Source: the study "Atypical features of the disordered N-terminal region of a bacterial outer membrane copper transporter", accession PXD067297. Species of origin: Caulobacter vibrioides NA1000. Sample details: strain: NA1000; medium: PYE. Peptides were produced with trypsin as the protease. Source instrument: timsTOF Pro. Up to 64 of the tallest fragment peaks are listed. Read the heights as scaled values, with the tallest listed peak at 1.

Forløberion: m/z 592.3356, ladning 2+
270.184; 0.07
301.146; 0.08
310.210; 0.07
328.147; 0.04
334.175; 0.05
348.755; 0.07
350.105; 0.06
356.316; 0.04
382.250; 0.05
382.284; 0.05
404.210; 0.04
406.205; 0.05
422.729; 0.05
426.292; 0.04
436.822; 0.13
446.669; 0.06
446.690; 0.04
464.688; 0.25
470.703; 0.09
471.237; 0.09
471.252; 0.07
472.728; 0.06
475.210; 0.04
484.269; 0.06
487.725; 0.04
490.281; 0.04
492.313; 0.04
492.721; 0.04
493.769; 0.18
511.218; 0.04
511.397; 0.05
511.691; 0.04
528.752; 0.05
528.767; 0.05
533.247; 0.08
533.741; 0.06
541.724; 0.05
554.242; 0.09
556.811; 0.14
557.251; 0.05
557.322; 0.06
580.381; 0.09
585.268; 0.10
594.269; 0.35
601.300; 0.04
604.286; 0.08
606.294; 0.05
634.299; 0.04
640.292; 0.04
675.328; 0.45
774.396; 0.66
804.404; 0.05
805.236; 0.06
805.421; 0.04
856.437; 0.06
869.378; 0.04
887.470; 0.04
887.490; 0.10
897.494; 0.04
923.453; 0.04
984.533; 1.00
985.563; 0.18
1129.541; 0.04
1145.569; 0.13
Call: AKPIVAAQ[+0.9840]ADAK
ID confidence: 0.95
Competing matches: nothing close
Molecular formula: C52H90N14O17; Share of listed intensity explained: 43%; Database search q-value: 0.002; Taxon: Caulobacter vibrioides
Labelled peaks: 310.210: internal PIV, 404.210: y4, 492.313: b5-NH3, 533.247: y5, 556.811: y11²⁺, 580.381: b6, 604.286: y6, 675.328: y7, 774.396: y8, 887.490: y9, 984.533: y10